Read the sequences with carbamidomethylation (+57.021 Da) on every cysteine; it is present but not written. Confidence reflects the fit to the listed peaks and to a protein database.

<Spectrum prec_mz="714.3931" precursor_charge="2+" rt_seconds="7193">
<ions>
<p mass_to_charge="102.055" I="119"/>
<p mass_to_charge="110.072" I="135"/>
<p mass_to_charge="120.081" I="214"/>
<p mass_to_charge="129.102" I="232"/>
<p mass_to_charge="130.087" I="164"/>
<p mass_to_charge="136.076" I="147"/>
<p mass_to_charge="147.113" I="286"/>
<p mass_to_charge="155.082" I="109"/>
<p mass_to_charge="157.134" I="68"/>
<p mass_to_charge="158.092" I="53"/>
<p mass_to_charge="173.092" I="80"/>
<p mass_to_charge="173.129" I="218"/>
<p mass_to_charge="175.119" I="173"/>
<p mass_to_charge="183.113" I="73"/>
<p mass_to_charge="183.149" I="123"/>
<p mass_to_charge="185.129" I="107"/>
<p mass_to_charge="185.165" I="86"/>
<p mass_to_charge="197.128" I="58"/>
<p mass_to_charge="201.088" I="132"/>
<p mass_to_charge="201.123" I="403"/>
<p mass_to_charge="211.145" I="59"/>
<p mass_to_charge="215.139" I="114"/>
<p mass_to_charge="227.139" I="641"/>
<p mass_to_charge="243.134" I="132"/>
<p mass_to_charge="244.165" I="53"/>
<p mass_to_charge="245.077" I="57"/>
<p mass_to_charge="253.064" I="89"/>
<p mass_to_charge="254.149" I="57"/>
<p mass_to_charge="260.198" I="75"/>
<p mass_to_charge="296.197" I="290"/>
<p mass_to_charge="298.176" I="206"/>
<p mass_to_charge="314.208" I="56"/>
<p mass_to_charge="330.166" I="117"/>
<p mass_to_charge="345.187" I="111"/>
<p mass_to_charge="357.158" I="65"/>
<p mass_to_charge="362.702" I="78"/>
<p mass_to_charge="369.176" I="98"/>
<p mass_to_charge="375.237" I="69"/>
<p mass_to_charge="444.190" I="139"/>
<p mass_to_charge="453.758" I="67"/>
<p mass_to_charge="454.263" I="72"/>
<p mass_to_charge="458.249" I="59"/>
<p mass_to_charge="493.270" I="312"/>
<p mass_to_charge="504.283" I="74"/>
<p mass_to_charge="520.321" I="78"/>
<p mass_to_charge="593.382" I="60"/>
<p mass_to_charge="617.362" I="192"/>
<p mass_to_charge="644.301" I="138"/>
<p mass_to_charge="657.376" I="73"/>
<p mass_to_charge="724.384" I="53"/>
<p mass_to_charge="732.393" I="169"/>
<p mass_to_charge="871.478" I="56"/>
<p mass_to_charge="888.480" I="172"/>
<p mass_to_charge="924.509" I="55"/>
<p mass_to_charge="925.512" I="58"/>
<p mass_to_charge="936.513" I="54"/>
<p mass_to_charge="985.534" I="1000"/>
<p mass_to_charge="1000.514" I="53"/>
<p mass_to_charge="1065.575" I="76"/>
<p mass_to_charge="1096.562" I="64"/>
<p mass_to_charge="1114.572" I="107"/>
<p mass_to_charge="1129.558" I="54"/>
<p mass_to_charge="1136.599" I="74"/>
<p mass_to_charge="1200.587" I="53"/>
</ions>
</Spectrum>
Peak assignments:
102.06 E immonium
158.09 y1-17
173.13 a2
175.12 y1
183.11 b2-18
201.12 b2
254.15 int PGV
296.20 b3-18
314.21 b3
330.17 int SIE
369.18 int PGVD
375.24 y3
493.27 y9^2
504.28 y4
617.36 y5
732.39 y6
888.48 y8
924.51 b9
925.51 b9 13C
985.53 y9
1096.56 y10-18
1114.57 y10
Sequences that fit:
1) ISIEPGVDIEVTR - confident, 99%
Modified residues: none; Calculated monoisotopic mass: 1426.7668 Da; Error: +3.4 ppm; Precursor neutral mass: 1426.772 Da; Order not shown by the fragments: I1-S2, G6-V7, V11-T12

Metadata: Organisms in this study: Caenorhabditis elegans and Homo sapiens. The protein sample was treated with trypsin for digestion. MS/MS on Q Exactive HF, fragmentation by HCD.